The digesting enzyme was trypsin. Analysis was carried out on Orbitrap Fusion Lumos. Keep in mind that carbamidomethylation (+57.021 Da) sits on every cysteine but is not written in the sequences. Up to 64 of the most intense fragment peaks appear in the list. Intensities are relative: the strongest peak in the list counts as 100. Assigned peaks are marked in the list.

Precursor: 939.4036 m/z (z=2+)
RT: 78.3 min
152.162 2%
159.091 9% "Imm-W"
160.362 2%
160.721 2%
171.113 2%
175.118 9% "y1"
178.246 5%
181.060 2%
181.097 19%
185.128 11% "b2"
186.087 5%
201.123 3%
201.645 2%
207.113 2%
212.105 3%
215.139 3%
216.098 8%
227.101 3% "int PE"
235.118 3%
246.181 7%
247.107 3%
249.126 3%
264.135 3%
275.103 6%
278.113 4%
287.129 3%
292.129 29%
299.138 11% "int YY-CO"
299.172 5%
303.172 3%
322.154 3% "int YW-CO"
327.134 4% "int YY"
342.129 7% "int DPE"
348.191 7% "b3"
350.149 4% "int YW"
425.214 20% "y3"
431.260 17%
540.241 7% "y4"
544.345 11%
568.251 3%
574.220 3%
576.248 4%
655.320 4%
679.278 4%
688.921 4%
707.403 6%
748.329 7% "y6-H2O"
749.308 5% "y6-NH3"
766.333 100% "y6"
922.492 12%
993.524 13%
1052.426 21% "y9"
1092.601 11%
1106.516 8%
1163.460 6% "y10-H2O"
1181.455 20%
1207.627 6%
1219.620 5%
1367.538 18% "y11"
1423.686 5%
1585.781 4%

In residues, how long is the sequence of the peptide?
15 residues long.

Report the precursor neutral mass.
First m/z − 1.00728, then × 2: 1876.793 Da.

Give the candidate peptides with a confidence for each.
IAYYWEGNDPEDYSR
How sure: very high, 99%
Could also be: none found

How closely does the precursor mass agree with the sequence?
The calculated m/z equals 939.4025; accordingly, the error equals +1.2 ppm.